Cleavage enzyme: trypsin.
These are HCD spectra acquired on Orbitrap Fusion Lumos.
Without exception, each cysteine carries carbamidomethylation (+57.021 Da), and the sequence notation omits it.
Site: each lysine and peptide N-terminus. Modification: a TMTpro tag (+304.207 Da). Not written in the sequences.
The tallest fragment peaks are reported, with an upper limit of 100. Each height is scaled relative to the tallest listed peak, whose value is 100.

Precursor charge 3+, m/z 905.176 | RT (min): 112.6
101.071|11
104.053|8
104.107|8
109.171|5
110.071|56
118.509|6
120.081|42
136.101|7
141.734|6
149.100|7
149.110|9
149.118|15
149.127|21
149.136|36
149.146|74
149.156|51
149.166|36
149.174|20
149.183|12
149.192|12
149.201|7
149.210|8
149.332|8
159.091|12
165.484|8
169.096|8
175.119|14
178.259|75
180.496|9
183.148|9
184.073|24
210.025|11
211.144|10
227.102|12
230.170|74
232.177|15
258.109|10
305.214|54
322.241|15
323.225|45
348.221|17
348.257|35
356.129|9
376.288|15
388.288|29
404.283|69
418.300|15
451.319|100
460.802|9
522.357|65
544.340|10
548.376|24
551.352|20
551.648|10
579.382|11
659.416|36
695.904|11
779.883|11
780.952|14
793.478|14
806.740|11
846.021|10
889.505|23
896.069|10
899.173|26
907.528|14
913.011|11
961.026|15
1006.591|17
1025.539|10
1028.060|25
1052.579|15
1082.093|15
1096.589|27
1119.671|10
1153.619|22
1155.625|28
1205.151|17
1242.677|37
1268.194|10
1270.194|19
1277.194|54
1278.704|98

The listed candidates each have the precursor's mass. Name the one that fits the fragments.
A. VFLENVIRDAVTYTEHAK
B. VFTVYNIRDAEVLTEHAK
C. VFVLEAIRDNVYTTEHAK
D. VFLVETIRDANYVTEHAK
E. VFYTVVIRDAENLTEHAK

Answer: A (VFLENVIRDAVTYTEHAK). Matched b and y ions: 21 for A, 11 for B, 13 for C, 12 for D and 11 for E.

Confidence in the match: 99%
Fragment assignments:
| m/z | ion |
|---|---|
| 451.319 | y(1) |
| 522.357 | y(2) |
| 659.416 | y(3) |
| 889.505 | y(5) |
| 1052.579 | y(6) |
| 1153.619 | y(7) |
| 961.026 | y(14)++ |
| 1025.539 | y(15)++ |
| 1082.093 | y(16)++ |
| 1155.625 | y(17)++ |
| 404.283 | b(1) |
| 551.352 | b(2) |
| 793.478 | b(4) |
| 907.528 | b(5) |
| 1006.591 | b(6) |
| 1119.671 | b(7) |
| 695.904 | b(9)++ |
| 780.952 | b(11)++ |
| 913.011 | b(13)++ |
| 1028.060 | b(15)++ |
| 1096.589 | b(16)++ |
| 376.288 | a(1) |
| 899.173 | precursor-H2O+++ |
| 110.071 | imm(H) |
| 120.081 | imm(F) |
| 305.214 | whole tag |